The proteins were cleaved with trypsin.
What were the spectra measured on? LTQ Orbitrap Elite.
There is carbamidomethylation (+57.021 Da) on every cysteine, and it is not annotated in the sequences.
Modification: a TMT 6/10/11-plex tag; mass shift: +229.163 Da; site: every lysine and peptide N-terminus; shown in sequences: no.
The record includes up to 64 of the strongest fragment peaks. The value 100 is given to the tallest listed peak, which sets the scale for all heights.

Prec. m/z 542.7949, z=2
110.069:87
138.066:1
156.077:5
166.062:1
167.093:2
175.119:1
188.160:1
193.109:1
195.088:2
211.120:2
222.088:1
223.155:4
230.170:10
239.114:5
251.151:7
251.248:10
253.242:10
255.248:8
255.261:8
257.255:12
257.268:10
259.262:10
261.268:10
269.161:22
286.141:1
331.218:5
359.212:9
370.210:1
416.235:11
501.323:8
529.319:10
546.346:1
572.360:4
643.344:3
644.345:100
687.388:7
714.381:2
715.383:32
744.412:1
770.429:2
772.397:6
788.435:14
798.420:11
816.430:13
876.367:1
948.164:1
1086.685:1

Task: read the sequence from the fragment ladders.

The 2+ precursor at m/z 542.7949 corresponds to a neutral mass of 1083.575 Da.

The b series goes from the N-terminus, and its starting value is a proton (1.007):
b1 359.212: +358.205 = E with the terminal +229.16
b2 416.235: +57.023 = G
b3 529.319: +113.084 = L/I
b4 644.345: +115.026 = D
b5 715.383: +71.038 = A
b6 816.430: +101.047 = T
Delta (MH+ - H2O - last b): 250.14 = a gap consistent with H + L/I

The steps fix EGLDAT(250.14 Da), where a mass stands for residues that they leave open. Any L could be I.

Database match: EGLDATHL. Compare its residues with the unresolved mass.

250.14: HL, 250.143 by calculation
The peptide's calculated mass is 1083.576 Da.

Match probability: 98%
Fragment assignments: 110.07 = immonium H, 211.12 = int(TH-CO), 230.17 = intact tag, 239.11 = int(TH), 251.15 = y2-H2O, 269.16 = y2, 286.14 = int(GLD), 331.22 = a1, 359.21 = b1, 370.21 = y3, 416.24 = b2, 501.32 = a3, 529.32 = b3, 644.35 = b4, 687.39 = a5, 715.38 = b5, 788.44 = a6, 798.42 = b6-H2O, 816.43 = b6